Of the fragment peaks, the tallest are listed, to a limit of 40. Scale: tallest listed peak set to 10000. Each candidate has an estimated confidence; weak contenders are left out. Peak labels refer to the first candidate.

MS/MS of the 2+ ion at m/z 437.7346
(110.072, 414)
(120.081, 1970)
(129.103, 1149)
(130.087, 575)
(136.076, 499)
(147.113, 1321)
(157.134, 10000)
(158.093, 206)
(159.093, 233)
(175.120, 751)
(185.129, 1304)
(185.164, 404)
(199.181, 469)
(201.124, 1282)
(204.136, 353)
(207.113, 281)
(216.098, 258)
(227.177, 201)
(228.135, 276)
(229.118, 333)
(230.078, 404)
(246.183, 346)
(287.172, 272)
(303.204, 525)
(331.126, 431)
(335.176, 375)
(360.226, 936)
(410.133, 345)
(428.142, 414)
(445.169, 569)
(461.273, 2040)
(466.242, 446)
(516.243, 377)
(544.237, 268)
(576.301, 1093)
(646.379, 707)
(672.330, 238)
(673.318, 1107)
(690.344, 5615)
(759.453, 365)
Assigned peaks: y1 +K at 147.113; y2 +V at 246.183; y3 +G at 303.204; y4 +G at 360.226; y5 +T at 461.273; y6 +D at 576.301; y7 +N at 690.344; b2 +AI at 185.129; y1-H2O at 129.103; y1-NH3 at 130.087; y7-H2O at 672.330; y7-NH3 at 673.318; a2 at 157.134; int(TGG) at 216.098; int(IN) at 228.135; int(ND) at 230.078; int(NDT) at 331.126
Rank 1: AINDTGGVK
Confidence: confident
Modifications: none
Theoretical neutral mass: 873.4556 Da
Mass error: -1.1 ppm
Explained intensity: 71%
Bonds covered: 7 of 8

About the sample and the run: Enzymatic digestion was performed using trypsin. Acquired with HCD fragmentation.